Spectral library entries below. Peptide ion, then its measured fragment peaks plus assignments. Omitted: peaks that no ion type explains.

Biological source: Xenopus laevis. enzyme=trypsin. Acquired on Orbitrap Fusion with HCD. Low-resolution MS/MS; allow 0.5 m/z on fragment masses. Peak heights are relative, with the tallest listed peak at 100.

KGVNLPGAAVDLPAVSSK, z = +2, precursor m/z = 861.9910
> 129.08 : 34 (y1-H2O)
> 147.04 : 20 (y1)
> 169.13 : 13 (b2-NH3)
> 234.16 : 14 (y2)
> 268.16 : 7 (b3-NH3)
> 321.16 : 32 (y3)
> 382.15 : 13 (b4-NH3)
> 399.16 : 11 (b4)
> 420.18 : 11 (y4)
> 484.28 : 26 (a5)
> 495.26 : 26 (b5-NH3)
> 496.27 : 11 (b5-NH3 13C)
> 512.29 : 67 (b5)
> 513.31 : 12 (b5 13C)
> 588.25 : 53 (y6)
> 589.28 : 15 (y6 13C)
> 606.26 : 9 (y13^2)
> 701.35 : 30 (y7)
> 702.40 : 8 (y7 13C)
> 737.39 : 9 (b8)
> 798.43 : 8 (y8-H2O or y17^2)
> 816.39 : 10 (y8)
> 853.08 : 23 (precursor-H2O^2)
> 907.52 : 10 (b10)
> 915.46 : 7 (y9)
> 986.44 : 8 (y10)
> 1022.57 : 20 (b11)
> 1023.54 : 11 (b11 13C)
> 1114.66 : 10 (y12)
> 1135.59 : 32 (b12)
> 1136.60 : 17 (b12 13C)
> 1194.54 : 8 (y13-NH3)
> 1211.64 : 100 (y13)
> 1212.65 : 68 (y13 13C)
> 1402.76 : 7 (b15)
Match probability: 99%